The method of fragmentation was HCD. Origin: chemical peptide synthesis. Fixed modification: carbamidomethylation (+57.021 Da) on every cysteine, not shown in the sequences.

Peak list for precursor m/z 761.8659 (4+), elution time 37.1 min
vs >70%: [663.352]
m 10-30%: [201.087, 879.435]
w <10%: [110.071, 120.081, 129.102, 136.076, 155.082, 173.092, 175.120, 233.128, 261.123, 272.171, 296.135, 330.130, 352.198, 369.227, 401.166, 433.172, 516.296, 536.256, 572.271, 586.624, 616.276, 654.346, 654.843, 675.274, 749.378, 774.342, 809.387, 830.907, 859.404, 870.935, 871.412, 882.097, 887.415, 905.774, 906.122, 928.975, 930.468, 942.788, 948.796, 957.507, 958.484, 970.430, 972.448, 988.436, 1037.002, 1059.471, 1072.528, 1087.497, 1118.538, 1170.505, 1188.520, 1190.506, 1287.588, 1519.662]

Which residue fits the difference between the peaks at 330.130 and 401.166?
The spacing comes out at 71.036. That corresponds to alanine (A), residue mass 71.037.

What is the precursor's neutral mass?
That works out to 3043.434 Da: (m/z − 1.00728) × 4.

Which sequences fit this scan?
- AEEALSAHYSEVPYGDPRDTGPSVFPPR, 99%

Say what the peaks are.
- 110.071: Imm-H
- 120.081: Imm-F
- 136.076: Imm-Y
- 155.082: internal GP
- 173.092: a2
- 175.120: y1
- 201.087: b2
- 233.128: internal PY-28
- 261.123: internal PY
- 272.171: y2
- 296.135: internal SAH
- 330.130: b3
- 352.198: y3-17
- 369.227: y3
- 401.166: b4
- 433.172: internal PYGD
- 516.296: y4
- 586.624: y16^3
- 654.346: y12-18^2
- 654.843: y12-17^2
- 663.352: y12^2
- 749.378: y14^2
- 774.342: b14^2
- 809.387: b8
- 830.907: y15^2
- 870.935: y16-17^2
- 879.435: y16^2
- 882.097: y24^3
- 905.774: y25^3
- 928.975: y17^2
- 948.796: y26^3
- 957.507: y9
- 972.448: b9
- 1037.002: y19^2
- 1059.471: b10
- 1072.528: y10
- 1118.538: y20^2
- 1170.505: b11-18
- 1188.520: b11
- 1287.588: b12

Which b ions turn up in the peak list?
b2, b3, b4, b8, b9, b10, b11, b12 and b14.

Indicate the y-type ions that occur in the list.
y1, y2, y3, y4, y9, y10, y12, y14, y15, y16, y17, y19, y20, y24, y25 and y26.